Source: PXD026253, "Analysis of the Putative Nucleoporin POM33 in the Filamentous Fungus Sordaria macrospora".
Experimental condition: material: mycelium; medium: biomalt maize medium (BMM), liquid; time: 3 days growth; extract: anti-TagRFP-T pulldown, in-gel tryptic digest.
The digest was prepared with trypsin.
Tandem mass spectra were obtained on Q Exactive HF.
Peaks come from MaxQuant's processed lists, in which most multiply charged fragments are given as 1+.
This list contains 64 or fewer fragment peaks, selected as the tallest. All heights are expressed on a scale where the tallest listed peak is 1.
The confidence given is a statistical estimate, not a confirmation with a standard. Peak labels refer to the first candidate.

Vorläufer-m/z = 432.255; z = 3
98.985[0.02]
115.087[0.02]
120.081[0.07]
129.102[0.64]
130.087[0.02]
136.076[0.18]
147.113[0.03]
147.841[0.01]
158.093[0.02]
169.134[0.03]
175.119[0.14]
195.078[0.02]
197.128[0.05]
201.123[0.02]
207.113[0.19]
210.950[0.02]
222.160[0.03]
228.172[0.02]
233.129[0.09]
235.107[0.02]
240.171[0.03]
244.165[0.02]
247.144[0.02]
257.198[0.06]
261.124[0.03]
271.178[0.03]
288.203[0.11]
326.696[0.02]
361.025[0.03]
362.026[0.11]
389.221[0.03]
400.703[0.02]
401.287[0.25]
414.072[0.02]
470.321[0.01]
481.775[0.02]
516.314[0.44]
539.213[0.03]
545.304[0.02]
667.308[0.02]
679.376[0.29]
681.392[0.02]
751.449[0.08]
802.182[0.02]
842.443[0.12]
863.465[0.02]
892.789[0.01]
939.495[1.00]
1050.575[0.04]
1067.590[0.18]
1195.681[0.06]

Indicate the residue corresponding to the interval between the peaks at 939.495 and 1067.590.
The two peaks differ by 128.095; this matches lysine (K), residue mass 128.095.

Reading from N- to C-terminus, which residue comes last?
Arginine, written R.

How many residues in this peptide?
10 amino acid residues.

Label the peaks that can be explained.
939.495 -> y7, 516.314 -> y4, 679.376 -> y5, 401.287 -> y3, 136.076 -> Imm-Y, 1067.590 -> y8, 175.119 -> y1, 842.443 -> y6, 288.203 -> y2, 233.129 -> int PY-CO, 257.198 -> int KK, 1195.681 -> y9, 271.178 -> y2-NH3, 389.221 -> int KPY, 539.213 -> int PYYD, 261.124 -> int PY, 158.093 -> y1-NH3, 228.172 -> b2

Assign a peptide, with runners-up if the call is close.
VKKPYYDIIR (0.99)

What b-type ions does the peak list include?
b2.

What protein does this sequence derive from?
Squalene synthase (SMACR_07413, A0A8S8ZKQ9), residues 139 to 148.